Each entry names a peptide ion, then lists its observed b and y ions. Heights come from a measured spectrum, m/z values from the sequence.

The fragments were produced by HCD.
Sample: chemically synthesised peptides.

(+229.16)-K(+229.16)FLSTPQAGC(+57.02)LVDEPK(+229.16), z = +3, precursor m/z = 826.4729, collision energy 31
367.7519|3 b(2)(2+); 376.2757|18 y(1); 424.2939|8 b(3)(2+);
467.8099|10 b(4)(2+); 473.3285|100 y(2); 518.3338|36 b(5)(2+);
587.4281|5 b(1); 602.3711|41 y(3); 630.8895|49 b(7)(2+);
666.4080|38 b(8)(2+); 694.9188|28 b(9)(2+); 717.3980|77 y(4);
721.8792|23 y(11)(2+); 734.4965|5 b(2); 774.9341|56 b(10)(2+);
816.4664|54 y(5); 831.4761|41 b(11)(2+); 847.5806|8 b(3);
881.0103|26 b(12)(2+); 929.5505|23 y(6); 934.6126|13 b(4);
938.5238|26 b(13)(2+); 1003.0450|21 b(14)(2+); 1035.6603|36 b(5);
1089.5812|10 y(7); 1146.6027|28 y(8); 1217.6398|13 y(9);
1260.7716|8 b(7); 1331.8087|5 b(8); 1388.8302|5 b(9);
1442.7511|8 y(11)

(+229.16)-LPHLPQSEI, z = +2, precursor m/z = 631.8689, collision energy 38
132.1019|2 y(1); 343.2543|65 b(1); 345.7286|24 b(4)(2+);
394.2550|7 b(5)(2+); 440.3070|12 b(2); 458.2843|15 b(6)(2+);
476.2351|3 y(4); 501.8003|4 b(7)(2+); 566.3217|5 b(8)(2+);
573.2878|29 y(5); 577.3660|100 b(3); 686.3719|2 y(6);
690.4500|61 b(4); 915.5613|1 b(6)

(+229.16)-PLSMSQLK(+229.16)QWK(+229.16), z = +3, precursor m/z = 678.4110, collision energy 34
376.2757|100 y(1); 440.3070|42 b(2); 524.3394|31 y(4)(2+);
527.3391|31 b(3); 562.3550|70 y(2); 580.8814|31 y(5)(2+);
644.9107|18 y(6)(2+); 688.4268|40 y(7)(2+); 690.4136|69 y(3);
736.4390|67 b(9)(2+); 745.4116|22 b(5); 753.9470|17 y(8)(2+);
797.4630|77 y(9)(2+); 829.4786|34 b(10)(2+); 854.0050|20 y(10)(2+);
873.4702|22 b(6); 986.5542|15 b(7); 1047.6715|12 y(4)

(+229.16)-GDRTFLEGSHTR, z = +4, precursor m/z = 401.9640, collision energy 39
175.1190|48 y(1); 207.1164|44 y(3)(2+); 250.6324|12 y(4)(2+);
276.1666|100 y(2); 279.1432|9 y(5)(2+); 279.6635|29 b(3)(2+);
287.1917|5 b(1); 330.1873|35 b(4)(2+); 343.6645|2 y(6)(2+);
400.2065|2 y(7)(2+); 402.2186|26 b(2); 403.7216|65 b(5)(2+);
413.2256|37 y(3); 460.2636|35 b(6)(2+); 477.5790|1 b(11)(3+);
500.2576|10 y(4); 524.7849|28 b(7)(2+); 553.2956|20 b(8)(2+);
557.2791|23 y(5); 596.8116|4 b(9)(2+); 686.3217|11 y(6);
799.4057|2 y(7); 806.4358|2 b(5)

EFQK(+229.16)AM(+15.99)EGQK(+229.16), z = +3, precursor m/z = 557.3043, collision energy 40
277.1183|5 b(2); 376.2757|88 y(1); 504.3343|39 y(2);
561.3558|100 y(3); 633.3680|8 y(7)(2+); 690.3984|74 y(4);
762.4348|13 b(4); 833.4719|8 b(5); 837.4338|6 y(5);
908.4709|6 y(6)